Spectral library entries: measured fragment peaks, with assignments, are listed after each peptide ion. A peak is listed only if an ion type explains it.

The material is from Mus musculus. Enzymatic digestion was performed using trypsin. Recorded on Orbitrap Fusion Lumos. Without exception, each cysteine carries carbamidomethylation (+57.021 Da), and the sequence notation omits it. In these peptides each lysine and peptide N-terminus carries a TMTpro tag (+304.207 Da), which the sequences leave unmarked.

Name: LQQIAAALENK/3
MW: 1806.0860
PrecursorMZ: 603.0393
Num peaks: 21
101.071 14 imm. Q
143.082 4 int AA
157.134 6 int IA-CO
185.129 5 int IA
214.120 3 int AAA
305.216 14 whole tag
390.307 4 a1
418.301 21 b1
451.322 20 y1
546.359 35 b2
548.344 5 y2-NH3
565.366 25 y2
646.424 6 a3
674.419 100 b3
676.392 7 y3-H2O
694.409 21 y3
787.502 11 b4
807.495 10 y4
858.540 11 b5
929.584 8 b6
1000.620 5 b7
Probability correct: 99%

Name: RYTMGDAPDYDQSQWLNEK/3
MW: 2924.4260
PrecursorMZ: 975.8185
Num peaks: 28
101.071 13 imm. Q
136.077 10 imm. Y
159.092 39 imm. W
213.087 13 int PD
216.099 12 int QS
305.217 17 whole tag
451.322 59 y1
461.316 10 b1
491.181 13 int PDYD
514.764 62 b6 2+
580.364 36 y2
656.322 56 b9 2+
677.381 15 y3-NH3
694.408 84 y3
737.858 10 b10 2+
795.366 56 b11 2+
807.494 48 y4
859.395 13 b12 2+
859.898 19 b12 2+ isotope
893.913 10 b13-H2O 2+
894.412 12 b13-H2O 2+ isotope
902.912 14 b13 2+
993.578 16 y5
1011.496 17 b6-NH3
1028.520 100 b6
1082.531 10 b7-NH3
1099.561 19 b7
1311.636 21 b9
Probability correct: 99%

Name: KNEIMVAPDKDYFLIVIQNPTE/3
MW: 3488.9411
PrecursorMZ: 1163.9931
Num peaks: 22
171.114 28 int VA
199.109 41 int PT
249.109 50 y2
346.163 100 y3
460.207 17 y4
490.808 29 b3 2+
547.347 39 b4 2+
612.869 63 b5 2+
662.404 57 b6 2+
697.921 56 b7 2+
737.522 21 b1
760.422 15 int PDKD
980.609 21 b3
1077.635 23 b11 2+
1093.685 20 b4
1159.159 22 b12 2+
1224.734 31 b5
1232.709 32 b13 2+
1289.245 24 b14 2+
1323.807 23 b6
1345.774 17 b15 2+
1394.848 36 b7
Probability correct: 99%

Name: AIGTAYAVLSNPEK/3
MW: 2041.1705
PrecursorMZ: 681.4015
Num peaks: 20
136.076 94 imm. Y
235.108 5 int AY
305.216 13 whole tag
339.212 13 y3 2+
376.253 12 b1
451.322 33 y1
489.337 10 b2
546.363 6 b3
562.355 8 y2-H2O
580.365 16 y2
629.396 12 b4-H2O
647.407 19 b4
677.418 48 y3
700.435 7 b5-H2O
718.445 100 b5
791.457 6 y4
853.516 5 a6
881.509 24 b6
952.547 30 b7
1051.620 7 b8
Probability correct: 99%